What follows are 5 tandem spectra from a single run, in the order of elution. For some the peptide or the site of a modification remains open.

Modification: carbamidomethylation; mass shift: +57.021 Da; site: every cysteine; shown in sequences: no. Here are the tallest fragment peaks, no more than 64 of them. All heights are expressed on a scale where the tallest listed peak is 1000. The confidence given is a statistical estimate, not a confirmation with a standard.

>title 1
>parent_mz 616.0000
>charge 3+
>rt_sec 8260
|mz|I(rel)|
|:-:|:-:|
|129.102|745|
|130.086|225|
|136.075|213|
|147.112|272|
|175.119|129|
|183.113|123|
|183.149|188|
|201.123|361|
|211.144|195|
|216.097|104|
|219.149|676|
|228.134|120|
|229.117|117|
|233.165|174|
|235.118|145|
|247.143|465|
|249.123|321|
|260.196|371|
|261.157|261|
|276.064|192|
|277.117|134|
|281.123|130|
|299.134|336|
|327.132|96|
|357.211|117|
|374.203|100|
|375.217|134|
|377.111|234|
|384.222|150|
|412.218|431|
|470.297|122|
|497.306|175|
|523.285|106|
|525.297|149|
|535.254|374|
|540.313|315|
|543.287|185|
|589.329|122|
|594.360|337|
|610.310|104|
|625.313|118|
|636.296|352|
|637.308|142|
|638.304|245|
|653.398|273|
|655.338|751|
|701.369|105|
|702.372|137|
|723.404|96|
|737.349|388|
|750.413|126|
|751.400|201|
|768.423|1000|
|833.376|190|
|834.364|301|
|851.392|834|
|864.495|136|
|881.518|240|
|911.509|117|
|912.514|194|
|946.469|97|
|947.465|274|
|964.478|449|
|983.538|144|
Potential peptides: {"DLKPSNLLINTTCDLK at M+1": "fairly high, 90%"}
Bonds covered: 11 of 15
Peak assignments:
m/z 129.102: y1-H2O
m/z 130.086: y1-NH3
m/z 147.112: y1
m/z 201.123: a2
m/z 216.097: NT internal
m/z 228.134: NL internal
m/z 229.117: b2
m/z 260.196: y2
m/z 276.064: CD internal
m/z 281.123: PSN-H2O internal
m/z 299.134: PSN internal
m/z 357.211: b3
m/z 377.111: TCD internal
m/z 412.218: PSNL internal
m/z 523.285: b5-H2O
m/z 535.254: y4
m/z 636.296: y5
m/z 655.338: b6
m/z 737.349: y6
m/z 750.413: b7-H2O
m/z 751.400: b7-NH3
m/z 768.423: b7
m/z 833.376: y7-H2O
m/z 834.364: y7-NH3
m/z 851.392: y7
m/z 946.469: y8-H2O
m/z 947.465: y8-H2O 13C
m/z 964.478: y8

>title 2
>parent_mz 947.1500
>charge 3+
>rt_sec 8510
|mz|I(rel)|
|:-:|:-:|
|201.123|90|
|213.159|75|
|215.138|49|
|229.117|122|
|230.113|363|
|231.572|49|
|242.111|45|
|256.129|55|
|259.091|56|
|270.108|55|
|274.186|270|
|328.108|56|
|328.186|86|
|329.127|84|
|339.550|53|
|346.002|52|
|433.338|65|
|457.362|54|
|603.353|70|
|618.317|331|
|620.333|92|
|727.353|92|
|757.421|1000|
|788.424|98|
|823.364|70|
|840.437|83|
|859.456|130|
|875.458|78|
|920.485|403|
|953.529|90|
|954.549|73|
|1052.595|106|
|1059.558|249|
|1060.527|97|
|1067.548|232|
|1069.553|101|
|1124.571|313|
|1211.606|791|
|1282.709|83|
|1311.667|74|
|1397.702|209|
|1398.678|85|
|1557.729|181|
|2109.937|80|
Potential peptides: {"TQPLQHHNLLVCSVSGFYPGSIEVR at M+1": "fairly high, 90%"}
Bonds covered: 11 of 24
Peak assignments:
m/z 201.123: SI internal
m/z 213.159: LV internal
m/z 229.117: EV internal
m/z 230.113: b2
m/z 274.186: y2
m/z 603.353: y5
m/z 757.421: y7
m/z 920.485: y8
m/z 1067.548: y9
m/z 1069.553: b9
m/z 1124.571: y10
m/z 1211.606: y11
m/z 1397.702: y13
m/z 1557.729: y14

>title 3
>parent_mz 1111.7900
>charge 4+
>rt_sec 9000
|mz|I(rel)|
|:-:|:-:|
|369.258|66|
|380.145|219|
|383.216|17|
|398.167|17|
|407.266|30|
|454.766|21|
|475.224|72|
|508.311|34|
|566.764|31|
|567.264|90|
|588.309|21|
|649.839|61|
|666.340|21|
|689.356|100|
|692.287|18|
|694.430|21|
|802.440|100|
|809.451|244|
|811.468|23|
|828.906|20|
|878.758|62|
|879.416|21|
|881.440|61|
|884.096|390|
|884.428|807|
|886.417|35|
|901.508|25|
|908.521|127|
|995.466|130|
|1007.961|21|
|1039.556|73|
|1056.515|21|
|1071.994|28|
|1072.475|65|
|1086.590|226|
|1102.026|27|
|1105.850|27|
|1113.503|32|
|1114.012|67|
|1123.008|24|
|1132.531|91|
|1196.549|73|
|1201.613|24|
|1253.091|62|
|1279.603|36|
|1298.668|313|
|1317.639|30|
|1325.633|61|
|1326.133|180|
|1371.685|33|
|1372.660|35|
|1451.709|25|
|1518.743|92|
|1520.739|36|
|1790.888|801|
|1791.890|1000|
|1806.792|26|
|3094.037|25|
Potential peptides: {"[Carbamyl]-LCYVALDFEQEMVRAAASSSPERSYELPDGQVITIGNER": "fairly high, 90%"}
Bonds covered: 9 of 38
Peak assignments:
m/z 380.145: SYE internal
m/z 398.167: PDGQ internal
m/z 475.224: y4
m/z 588.309: y5
m/z 649.839: y12^2
m/z 689.356: y6
m/z 802.440: y7
m/z 901.508: y8
m/z 1086.590: y10
m/z 1201.613: y11
m/z 1298.668: y12
m/z 1790.888: y16
m/z 1791.890: y16 13C

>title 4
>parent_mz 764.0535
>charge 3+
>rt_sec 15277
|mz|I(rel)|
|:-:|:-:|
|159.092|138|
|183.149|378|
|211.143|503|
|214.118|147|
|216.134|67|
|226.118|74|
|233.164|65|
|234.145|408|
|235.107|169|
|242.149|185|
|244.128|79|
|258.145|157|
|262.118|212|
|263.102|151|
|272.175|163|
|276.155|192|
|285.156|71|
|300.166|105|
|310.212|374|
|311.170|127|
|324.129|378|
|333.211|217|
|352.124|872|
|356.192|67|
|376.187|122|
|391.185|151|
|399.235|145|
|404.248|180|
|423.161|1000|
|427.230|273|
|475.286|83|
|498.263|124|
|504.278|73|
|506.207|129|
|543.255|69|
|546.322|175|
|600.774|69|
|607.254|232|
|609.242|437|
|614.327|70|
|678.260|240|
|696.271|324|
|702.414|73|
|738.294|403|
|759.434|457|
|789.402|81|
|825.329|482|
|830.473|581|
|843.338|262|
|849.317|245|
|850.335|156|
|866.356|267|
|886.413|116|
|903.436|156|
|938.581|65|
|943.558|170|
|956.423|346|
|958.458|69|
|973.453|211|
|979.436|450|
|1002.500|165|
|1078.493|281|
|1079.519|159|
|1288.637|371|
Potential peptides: {"[Carbamyl]-GDHAWSFLKDFLAGGVAAAVSK": "high, 98%"}
Bonds covered: 11 of 21
Peak assignments:
m/z 159.092: immonium W
m/z 216.134: y2-H2O
m/z 234.145: y2
m/z 333.211: y3
m/z 404.248: y4
m/z 475.286: y5
m/z 543.255: b9^2
m/z 546.322: y6
m/z 600.774: b10^2
m/z 702.414: y8
m/z 759.434: y9
m/z 830.473: y10
m/z 943.558: y11

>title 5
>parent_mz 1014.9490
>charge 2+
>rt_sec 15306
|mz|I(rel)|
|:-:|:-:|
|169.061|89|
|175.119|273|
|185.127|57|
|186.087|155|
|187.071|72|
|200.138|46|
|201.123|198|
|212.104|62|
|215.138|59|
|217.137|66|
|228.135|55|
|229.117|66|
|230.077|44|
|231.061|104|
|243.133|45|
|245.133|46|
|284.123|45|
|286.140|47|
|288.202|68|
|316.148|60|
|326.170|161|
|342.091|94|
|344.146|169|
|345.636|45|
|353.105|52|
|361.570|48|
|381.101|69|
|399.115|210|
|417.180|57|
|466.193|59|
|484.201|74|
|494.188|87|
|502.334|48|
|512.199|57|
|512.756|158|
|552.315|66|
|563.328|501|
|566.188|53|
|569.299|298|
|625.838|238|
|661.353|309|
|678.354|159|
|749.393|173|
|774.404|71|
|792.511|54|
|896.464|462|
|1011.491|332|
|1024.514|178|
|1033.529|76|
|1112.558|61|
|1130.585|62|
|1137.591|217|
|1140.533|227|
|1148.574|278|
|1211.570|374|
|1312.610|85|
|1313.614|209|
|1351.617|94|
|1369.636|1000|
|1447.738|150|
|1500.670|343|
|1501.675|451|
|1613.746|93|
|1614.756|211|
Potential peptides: {"GQN[Deamidated]DLMGTAEDFADQFLR": "medium, 70%", "GQ[Deamidated]NDLMGTAEDFADQFLR": "very low, 25%"}
Positional isomers that this scan does not fully resolve.
Peak assignments (top candidate):
m/z 169.061: b2-NH3
m/z 175.119: y1
m/z 186.087: b2
m/z 187.071: AD internal
m/z 201.123: DL-CO internal
m/z 217.137: LM-CO internal
m/z 229.117: DL internal
m/z 231.061: N[Deamidated]D internal
m/z 245.133: LM internal
m/z 288.202: y2
m/z 344.146: N[Deamidated]DL internal
m/z 399.115: b4-NH3
m/z 417.180: DLMG internal
m/z 512.199: b5-NH3
m/z 563.328: y4
m/z 678.354: y5
m/z 749.393: y6
m/z 896.464: y7
m/z 1011.491: y8
m/z 1140.533: y9
m/z 1211.570: y10
m/z 1312.610: y11
m/z 1351.617: y12-H2O
m/z 1369.636: y12
m/z 1500.670: y13
m/z 1501.675: y13 13C
m/z 1613.746: y14

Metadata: Sample from Homo sapiens. Sample details: material: colon mucosa biopsy (sigmoid); clinical group: healthy control; method: nanoLC C18, Q Exactive Plus, positive DDA, label-free. Proteins were proteolysed with trypsin. Fragmentation method: HCD.